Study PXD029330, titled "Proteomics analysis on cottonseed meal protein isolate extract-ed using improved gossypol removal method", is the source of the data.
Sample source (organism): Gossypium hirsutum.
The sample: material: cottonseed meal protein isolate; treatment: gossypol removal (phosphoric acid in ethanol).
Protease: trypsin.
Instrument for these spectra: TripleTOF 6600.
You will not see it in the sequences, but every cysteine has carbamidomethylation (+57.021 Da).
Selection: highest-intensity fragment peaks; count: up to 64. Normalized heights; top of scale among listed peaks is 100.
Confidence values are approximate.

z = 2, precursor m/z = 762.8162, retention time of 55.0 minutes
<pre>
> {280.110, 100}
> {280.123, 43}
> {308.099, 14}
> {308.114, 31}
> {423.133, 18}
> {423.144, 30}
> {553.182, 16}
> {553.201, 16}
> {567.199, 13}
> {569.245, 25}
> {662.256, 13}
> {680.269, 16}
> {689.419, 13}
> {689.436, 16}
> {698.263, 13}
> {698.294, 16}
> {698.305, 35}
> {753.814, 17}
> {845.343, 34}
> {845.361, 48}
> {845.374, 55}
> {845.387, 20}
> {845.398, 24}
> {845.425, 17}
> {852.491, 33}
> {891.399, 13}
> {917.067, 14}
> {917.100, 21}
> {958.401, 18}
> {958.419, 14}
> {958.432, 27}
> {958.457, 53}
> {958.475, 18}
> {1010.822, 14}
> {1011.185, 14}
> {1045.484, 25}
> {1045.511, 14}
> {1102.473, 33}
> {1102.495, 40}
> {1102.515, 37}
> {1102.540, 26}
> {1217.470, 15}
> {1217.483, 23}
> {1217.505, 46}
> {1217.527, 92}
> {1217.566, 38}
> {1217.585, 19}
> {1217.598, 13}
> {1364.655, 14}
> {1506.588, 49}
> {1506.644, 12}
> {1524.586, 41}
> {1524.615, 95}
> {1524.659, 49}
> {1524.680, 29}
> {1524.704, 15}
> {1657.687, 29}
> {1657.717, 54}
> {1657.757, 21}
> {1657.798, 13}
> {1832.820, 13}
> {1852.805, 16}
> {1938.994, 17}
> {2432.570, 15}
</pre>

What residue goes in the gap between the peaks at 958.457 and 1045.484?
Measured gap 87.027 versus residue mass 87.032: a match to serine (S).

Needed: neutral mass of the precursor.
1523.618 Da, the result of (m/z minus 1.00728) times 2.

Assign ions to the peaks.
569.245 y4+ | 698.294 y5+ | 845.361 y6+ | 958.457 y7+ | 1045.484 y8+ | 1102.495 y9+ | 1217.527 y10+ | 423.133 b3+ | 680.269 b6+ | 662.256 b6-H2O+ | 280.110 a2+ | 753.814 p-H2O++ | 1524.615 p+

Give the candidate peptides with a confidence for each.
CFDGSLFEYCAR, probability 0.99

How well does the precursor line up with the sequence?
We calculate m/z 762.8159, so the error is +0.3 ppm.

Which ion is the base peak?
The identity of the m/z 280.110 peak is a2+: the first 2 residues (CF), charge 1+, minus CO.